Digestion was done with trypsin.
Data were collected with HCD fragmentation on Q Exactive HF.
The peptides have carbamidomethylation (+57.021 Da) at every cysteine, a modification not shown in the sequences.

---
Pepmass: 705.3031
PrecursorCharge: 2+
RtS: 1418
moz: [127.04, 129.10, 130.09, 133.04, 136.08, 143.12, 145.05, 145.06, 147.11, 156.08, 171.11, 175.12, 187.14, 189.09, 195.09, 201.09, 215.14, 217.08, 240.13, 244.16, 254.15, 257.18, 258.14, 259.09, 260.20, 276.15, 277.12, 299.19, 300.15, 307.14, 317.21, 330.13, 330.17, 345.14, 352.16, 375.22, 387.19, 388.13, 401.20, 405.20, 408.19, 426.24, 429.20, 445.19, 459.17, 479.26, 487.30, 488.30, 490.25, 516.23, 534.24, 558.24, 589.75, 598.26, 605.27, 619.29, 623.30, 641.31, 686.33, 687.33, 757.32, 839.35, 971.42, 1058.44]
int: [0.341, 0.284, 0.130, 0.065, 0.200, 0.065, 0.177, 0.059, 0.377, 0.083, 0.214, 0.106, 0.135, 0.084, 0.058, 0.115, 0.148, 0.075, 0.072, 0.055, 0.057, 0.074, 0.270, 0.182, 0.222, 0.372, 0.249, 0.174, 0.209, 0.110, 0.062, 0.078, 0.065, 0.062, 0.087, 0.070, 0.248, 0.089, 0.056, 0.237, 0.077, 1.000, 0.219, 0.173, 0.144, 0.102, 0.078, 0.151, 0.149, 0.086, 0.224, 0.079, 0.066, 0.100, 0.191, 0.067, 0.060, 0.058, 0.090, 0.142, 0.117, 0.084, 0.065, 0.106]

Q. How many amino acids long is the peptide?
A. The peptide has 12 residues.

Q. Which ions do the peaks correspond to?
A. 147.11 (y_1), 307.14 (y_2), 408.19 (y_3), 757.32 (y_6), 971.42 (y_8), 1058.44 (y_9), 598.26 (y_10^2), 352.16 (b_3), 839.35 (b_8), 129.10 (y_1-18), 130.09 (y_1-17), 133.04 (immonium C(cam)), 136.08 (immonium Y)

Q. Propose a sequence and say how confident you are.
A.
* VDHSDVGEYTCK, probability 0.99

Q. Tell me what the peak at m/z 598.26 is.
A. The identity of the m/z 598.26 peak is y_10^2: the last 10 residues (HSDVGEYTCK), charge 2+.

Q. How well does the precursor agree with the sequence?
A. The calculated m/z comes out at 705.3037, for an error of -0.9 ppm.

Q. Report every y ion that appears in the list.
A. y1, y2, y3, y6, y8, y9 and y10.